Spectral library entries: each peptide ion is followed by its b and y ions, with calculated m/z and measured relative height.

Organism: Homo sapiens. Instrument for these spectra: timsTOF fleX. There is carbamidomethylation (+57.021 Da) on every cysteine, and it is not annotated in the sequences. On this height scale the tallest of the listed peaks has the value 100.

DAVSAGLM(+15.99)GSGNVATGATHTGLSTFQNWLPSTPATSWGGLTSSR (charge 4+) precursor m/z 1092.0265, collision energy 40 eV
863.437 / 42 y8+ | 902.455 / 46 y17++ | 950.469 / 15 y9+ | 1051.517 / 100 y10+ | 1219.607 / 36 y12+

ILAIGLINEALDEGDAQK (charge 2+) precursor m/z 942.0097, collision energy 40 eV
875.411 / 32 y8+ | 937.572 / 17 b9+ | 946.448 / 81 y9+ | 1008.609 / 71 b10+ | 1075.490 / 64 y10+ | 1121.693 / 100 b11+ | 1189.533 / 33 y11+

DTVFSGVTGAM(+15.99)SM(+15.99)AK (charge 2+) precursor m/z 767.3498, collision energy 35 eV
727.311 / 29 y7+ | 927.427 / 37 y9+ | 935.447 / 14 b10+ | 984.449 / 71 y10+ | 1071.481 / 100 y11+ | 1082.482 / 63 b11+ | 1218.549 / 56 y12+

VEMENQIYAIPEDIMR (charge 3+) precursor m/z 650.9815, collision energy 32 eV
760.366 / 14 y6+ | 844.387 / 72 b7+ | 873.450 / 100 y7+ | 944.487 / 63 y8+ | 1007.450 / 94 b8+ | 1078.487 / 76 b9+ | 1107.550 / 32 y9+